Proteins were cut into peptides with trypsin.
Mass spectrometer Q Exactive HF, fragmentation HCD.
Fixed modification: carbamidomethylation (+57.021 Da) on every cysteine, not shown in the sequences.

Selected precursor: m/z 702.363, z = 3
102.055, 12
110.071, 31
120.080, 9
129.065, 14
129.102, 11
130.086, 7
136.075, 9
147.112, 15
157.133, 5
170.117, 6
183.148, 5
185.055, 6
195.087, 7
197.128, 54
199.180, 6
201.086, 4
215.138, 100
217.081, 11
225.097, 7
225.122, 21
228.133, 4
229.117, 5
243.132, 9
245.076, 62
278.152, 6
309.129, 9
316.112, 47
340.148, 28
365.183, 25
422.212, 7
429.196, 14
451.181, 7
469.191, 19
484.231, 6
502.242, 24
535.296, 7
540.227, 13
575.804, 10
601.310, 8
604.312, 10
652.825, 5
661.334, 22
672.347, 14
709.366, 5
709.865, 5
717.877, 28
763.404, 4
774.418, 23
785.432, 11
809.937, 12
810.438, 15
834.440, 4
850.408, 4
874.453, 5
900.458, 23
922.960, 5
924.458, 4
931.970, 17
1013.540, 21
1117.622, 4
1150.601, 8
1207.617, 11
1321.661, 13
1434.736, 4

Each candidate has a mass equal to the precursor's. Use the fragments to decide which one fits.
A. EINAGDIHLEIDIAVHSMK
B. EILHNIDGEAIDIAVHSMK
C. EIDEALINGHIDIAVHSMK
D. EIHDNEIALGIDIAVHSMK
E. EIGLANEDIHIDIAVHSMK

C, sequence EIDEALINGHIDIAVHSMK. Totals of matched b and y ions: 12 for A, 11 for B, 22 for C, 11 for D and 13 for E.

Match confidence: 99%
Ions assigned:
a1 102.06
imm. H 110.07
y1-H2O 129.10
y1-NH3 130.09
y1 147.11
int. GH 195.09
int. EA 201.09
a2 215.14
int. DE-CO 217.08
int. HS 225.10
b2-H2O 225.12
int. IN 228.13
int. ID 229.12
b2 243.13
int. DE 245.08
y2 278.15
int. NGH 309.13
int. DEA 316.11
b3-H2O 340.15
y3 365.18
int. INGH 422.21
int. IDEA 429.20
b4-H2O 469.19
y4-H2O 484.23
y4 502.24
b5-H2O 540.23
y10++ 575.80
y5 601.31
y11++ 604.31
y12-NH3++ 652.83
y12++ 661.33
y6 672.35
y13-NH3++ 709.37
y13-NH3++ isotope 709.87
y13++ 717.88
y14++ 774.42
y7 785.43
y15++ 809.94
y15++ isotope 810.44
y16++ 874.45
y8 900.46
y17-H2O++ 922.96
y17++ 931.97
y9 1013.54
y10 1150.60
y11 1207.62
y12 1321.66
y13 1434.74